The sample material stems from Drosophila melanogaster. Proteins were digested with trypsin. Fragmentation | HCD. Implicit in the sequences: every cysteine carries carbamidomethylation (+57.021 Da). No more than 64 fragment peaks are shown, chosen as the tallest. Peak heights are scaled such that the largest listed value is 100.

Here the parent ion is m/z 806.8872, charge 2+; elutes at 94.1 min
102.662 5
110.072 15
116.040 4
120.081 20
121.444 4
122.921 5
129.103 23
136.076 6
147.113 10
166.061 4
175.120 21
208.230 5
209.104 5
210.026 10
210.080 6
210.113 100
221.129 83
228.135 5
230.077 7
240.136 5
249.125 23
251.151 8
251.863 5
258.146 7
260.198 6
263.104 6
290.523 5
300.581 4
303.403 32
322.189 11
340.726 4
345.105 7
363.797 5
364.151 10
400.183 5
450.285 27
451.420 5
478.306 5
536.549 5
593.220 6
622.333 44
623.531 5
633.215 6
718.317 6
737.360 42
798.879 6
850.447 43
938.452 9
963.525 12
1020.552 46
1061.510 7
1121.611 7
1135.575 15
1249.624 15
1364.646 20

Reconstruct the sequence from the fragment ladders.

Since the precursor at m/z 806.8872 has charge 2+, its neutral mass is 1611.760 Da.

For the y series, read from the C-terminus and start from water plus a proton (19.018):
y1 175.120: +156.102 = R
y2 322.189: +147.069 = F
y3 450.285: +128.096 = K
y5 622.333: +172.048 = a mass that would fit D + G
y6 737.360: +115.027 = D
y7 850.447: +113.087 = L/I
y8 963.525: +113.078 = L/I
y9 1020.552: +57.027 = G
y10 1135.575: +115.023 = D
y11 1249.624: +114.049 = N
y12 1364.646: +115.022 = D
MH+ minus the last y ion: 248.12 = a mass that would fit F + T

The b ladder begins at 1.007 (a proton) and is read from the N-terminus:
b2 249.125: +248.118 = a mass that would fit F + T
b3 364.151: +115.026 = D
b5 593.220: +229.069 = a mass that would fit D + N

From these steps alone: {248.118}DNDGLLD{172.048}KFR. I and L are not distinguished.

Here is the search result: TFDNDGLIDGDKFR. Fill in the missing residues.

Gap 248.118 -> TF (248.116)
Gap 172.048 -> GD (172.048)
Its calculated mass is 1611.753 Da, and the precursor gives 1611.760.

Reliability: firm, 99%
Marked peaks: 175.12 -> y1 | 322.19 -> y2 | 450.29 -> y3 | 622.33 -> y5 | 737.36 -> y6 | 850.45 -> y7 | 963.53 -> y8 | 1020.55 -> y9 | 1135.58 -> y10 | 1249.62 -> y11 | 1364.65 -> y12 | 249.13 -> b2 | 364.15 -> b3 | 593.22 -> b5 | 633.22 -> b6-NH3 | 221.13 -> a2 | 230.08 -> internal-DN | 263.10 -> internal-FD | 345.11 -> internal-DND | 400.18 -> internal-NDGL | 120.08 -> Imm-F